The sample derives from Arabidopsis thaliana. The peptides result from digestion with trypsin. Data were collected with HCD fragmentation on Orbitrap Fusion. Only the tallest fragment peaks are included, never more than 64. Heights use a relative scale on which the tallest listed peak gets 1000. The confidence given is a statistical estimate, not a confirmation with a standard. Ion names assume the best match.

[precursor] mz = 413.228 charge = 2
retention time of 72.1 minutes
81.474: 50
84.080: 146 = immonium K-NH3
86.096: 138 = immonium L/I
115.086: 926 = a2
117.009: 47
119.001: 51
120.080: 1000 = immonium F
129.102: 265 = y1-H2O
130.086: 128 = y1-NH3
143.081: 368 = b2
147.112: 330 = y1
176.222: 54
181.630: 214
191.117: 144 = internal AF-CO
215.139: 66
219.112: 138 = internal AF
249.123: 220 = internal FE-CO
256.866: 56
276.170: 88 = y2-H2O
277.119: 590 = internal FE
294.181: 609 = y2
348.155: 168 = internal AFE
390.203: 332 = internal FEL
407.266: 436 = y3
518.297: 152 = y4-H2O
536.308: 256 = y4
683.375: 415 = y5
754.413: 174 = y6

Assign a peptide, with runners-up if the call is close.
AAFELFK
Probability: 0.99

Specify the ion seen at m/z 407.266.
For m/z 407.266, the assignment is y3: the last 3 residues (LFK), charge 1+.

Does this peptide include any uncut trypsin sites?
No missed cleavages.

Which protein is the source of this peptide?
Serine carboxypeptidase-like 25 (SCPL25, Q8L9Y0), residues 456 to 462 (not unique: other genes encoding it, 1).

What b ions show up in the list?
b2.